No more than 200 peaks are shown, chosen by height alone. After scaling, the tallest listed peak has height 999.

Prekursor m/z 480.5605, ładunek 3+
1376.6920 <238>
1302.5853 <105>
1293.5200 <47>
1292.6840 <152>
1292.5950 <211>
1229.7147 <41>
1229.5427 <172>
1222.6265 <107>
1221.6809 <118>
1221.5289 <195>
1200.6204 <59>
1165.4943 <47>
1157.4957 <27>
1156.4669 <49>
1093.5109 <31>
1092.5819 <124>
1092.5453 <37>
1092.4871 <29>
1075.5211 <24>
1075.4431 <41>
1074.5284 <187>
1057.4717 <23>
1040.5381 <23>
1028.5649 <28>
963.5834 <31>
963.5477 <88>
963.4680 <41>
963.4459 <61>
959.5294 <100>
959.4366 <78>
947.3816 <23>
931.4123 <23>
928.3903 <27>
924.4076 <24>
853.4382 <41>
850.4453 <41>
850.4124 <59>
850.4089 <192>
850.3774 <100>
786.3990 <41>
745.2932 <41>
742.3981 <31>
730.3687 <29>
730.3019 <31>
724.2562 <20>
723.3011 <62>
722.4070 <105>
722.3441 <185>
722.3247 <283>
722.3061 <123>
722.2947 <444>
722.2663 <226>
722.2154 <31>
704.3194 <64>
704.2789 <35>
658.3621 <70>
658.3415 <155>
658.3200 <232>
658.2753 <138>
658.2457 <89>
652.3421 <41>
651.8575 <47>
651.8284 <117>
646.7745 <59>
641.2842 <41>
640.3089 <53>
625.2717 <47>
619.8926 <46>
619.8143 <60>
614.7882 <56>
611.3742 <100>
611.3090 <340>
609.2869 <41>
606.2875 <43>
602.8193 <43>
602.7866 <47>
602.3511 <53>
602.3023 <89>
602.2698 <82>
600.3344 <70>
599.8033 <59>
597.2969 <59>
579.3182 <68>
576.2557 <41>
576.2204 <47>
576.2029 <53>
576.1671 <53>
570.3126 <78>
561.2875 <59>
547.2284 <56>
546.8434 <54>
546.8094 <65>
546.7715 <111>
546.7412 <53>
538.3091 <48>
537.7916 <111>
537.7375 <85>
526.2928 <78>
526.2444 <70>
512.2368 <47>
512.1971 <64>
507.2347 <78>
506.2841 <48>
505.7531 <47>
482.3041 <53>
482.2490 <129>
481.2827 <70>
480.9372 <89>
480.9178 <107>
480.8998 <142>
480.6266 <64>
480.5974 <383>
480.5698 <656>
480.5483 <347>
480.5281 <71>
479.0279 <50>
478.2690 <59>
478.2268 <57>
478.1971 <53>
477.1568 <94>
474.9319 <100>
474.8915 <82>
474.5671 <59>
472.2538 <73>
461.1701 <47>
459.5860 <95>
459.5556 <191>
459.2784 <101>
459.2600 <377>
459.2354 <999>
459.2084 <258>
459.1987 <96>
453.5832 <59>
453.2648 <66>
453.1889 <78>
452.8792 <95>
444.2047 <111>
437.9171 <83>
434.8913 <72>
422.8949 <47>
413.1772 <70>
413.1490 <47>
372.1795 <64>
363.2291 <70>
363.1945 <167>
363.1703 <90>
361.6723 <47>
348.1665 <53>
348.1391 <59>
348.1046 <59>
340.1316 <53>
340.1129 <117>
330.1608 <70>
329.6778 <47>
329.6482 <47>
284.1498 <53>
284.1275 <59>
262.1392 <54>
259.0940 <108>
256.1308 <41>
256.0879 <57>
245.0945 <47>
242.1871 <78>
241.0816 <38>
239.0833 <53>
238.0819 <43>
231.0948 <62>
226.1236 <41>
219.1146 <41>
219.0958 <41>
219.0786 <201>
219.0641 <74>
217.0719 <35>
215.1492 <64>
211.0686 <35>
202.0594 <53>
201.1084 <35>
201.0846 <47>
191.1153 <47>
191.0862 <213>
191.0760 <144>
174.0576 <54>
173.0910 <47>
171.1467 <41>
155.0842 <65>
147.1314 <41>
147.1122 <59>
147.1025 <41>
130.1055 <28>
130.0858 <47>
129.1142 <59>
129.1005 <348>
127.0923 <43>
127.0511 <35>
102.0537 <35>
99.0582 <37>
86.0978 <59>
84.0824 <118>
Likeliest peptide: M[+15.9949]AEELKPM[+15.9949]DTDK
Confidence in the match: confident, 99%
Matched intensity: 25%
Cleavages seen: 11 of 11
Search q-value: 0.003
Order not shown by the fragments: none
Annotated peaks: {"147.11": "y1", "262.14": "y2", "363.19": "y3", "478.23": "y4", "625.27": "y5", "722.31": "y6", "850.41": "y7", "963.45": "y8", "482.25": "y8++", "1092.55": "y9", "546.77": "y9++", "1221.53": "y10", "611.31": "y10++", "1292.60": "y11", "219.08": "b2", "477.16": "b4", "1293.52": "b11", "129.10": "y1-H2O", "130.09": "y1-NH3", "173.09": "y3-H2O++", "231.09": "y4-NH3++", "704.32": "y6-H2O", "786.40": "y7-CH4SO", "1074.53": "y9-H2O", "602.27": "y10-H2O++", "602.79": "y10-NH3++", "155.08": "b2-CH4SO", "284.13": "b3-CH4SO", "1229.54": "b11-CH4SO", "191.09": "a2", "474.57": "parent-H2O+++", "474.89": "parent-NH3+++", "480.55": "parent+++", "372.18": "int EEL", "461.17": "int PM[+15.9949]DT", "576.20": "int PM[+15.9949]DTD", "84.08": "Imm-K-NH3", "86.10": "Imm-L/I", "102.05": "Imm-E", "130.11": "y1-H2O M+1", "1075.52": "y9-H2O M+1"}

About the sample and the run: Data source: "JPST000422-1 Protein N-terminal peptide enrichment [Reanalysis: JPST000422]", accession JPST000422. The sample: run type: fraction series; organism: Homo sapiens; strain: HEK293T; material: cells; extract: TrypN digest, SCX salt gradient fractionation; fraction: SCX fraction 29. Proteolysis: trypsin. The mass spectrometer was Orbitrap Fusion Lumos.